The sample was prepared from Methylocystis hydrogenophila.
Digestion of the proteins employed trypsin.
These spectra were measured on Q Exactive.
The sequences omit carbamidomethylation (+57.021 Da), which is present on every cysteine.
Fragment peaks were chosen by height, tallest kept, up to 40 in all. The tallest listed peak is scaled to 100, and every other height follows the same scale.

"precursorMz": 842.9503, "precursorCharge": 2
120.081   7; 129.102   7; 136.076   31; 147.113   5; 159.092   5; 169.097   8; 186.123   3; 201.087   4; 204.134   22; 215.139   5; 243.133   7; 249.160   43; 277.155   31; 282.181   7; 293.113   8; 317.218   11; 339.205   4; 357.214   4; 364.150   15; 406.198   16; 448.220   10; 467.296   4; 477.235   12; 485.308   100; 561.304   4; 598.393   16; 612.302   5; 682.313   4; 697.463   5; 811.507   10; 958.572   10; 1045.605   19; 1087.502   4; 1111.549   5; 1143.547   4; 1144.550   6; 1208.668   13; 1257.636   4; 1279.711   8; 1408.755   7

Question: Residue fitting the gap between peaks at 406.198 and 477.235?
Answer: The gap comes to 71.037. The residue that fits is alanine (A), residue mass 71.037.

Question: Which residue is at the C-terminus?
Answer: K = lysine.

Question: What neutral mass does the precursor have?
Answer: 1683.886 Da, where the mass equals 2 times (m/z − 1.00728).

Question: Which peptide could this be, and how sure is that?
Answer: LYEAYSFNVIPAIGK - 99%

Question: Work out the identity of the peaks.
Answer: 147.113 [y1], 204.134 [y2], 317.218 [y3], 485.308 [y5], 598.393 [y6], 697.463 [y7], 811.507 [y8], 958.572 [y9], 1045.605 [y10], 1208.668 [y11], 1279.711 [y12], 1408.755 [y13], 277.155 [b2], 406.198 [b3], 477.235 [b4], 1087.502 [b9], 129.102 [y1-H2O], 186.123 [y2-H2O], 249.160 [a2], 169.097 [internal PA], 201.087 [internal EA], 282.181 [internal IPA], 293.113 [internal YE], 339.205 [internal PAIG], 364.150 [internal YEA], 448.220 [internal SFNV], 120.081 [imm. F], 136.076 [imm. Y]

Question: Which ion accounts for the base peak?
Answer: m/z 485.308 corresponds to y5, i.e. the last 5 residues (PAIGK), charge 1+.

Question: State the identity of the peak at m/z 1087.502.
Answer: The peak at m/z 1087.502 is assigned to b9, which represents the first 9 residues (LYEAYSFNV), charge 1+.

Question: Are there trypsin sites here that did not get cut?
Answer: No, none.

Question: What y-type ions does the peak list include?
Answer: y1, y2, y3, y5, y6, y7, y8, y9, y10, y11, y12 and y13.